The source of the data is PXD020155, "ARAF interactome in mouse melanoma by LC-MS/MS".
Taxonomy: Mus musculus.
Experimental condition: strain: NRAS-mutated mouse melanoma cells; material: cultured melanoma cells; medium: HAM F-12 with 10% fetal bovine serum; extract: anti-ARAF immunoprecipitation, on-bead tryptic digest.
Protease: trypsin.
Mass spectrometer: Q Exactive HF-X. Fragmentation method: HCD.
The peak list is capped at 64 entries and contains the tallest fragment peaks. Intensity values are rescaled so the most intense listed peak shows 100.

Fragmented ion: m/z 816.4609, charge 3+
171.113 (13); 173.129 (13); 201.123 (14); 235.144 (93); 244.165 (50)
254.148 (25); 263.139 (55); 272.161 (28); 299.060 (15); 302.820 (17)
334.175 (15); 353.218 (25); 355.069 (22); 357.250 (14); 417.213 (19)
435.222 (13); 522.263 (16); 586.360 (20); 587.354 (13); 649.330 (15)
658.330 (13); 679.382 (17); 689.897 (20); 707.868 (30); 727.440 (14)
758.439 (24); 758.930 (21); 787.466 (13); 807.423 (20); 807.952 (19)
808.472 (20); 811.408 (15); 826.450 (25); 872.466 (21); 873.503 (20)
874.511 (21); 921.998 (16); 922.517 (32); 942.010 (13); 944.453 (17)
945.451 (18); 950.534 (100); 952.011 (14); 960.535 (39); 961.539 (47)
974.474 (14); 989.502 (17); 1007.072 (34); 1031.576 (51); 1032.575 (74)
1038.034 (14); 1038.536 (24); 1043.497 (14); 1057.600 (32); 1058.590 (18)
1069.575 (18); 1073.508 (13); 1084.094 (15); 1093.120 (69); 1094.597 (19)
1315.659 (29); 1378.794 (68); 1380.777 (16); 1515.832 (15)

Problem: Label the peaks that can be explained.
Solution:
y17^2 950.53
a2 235.14
y20^2 1093.12
b13 1378.79
b2 263.14
y18^2 1007.07
y19^2 1057.60
y8 922.52
y13^2 758.44
b13^2 689.90
y14^2 807.95
b4-H2O 417.21
b20^2 1094.60
b10 1069.58
b3 334.18
y13 1515.83
y20-H2O^2 1084.09
y3 357.25
b4 435.22
y17-NH3^2 942.01

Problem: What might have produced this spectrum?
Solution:
  YVATLGVEVHPLVFHTNRGPIK [99%]
Likely co-fragmented peptide: GLTVVTRSPDSSNVASSTVGTALPK (3+), giving b2 171.11, y2 244.17, b3 272.16, y6 586.36, y9 873.50, y10 960.54, y11 1031.58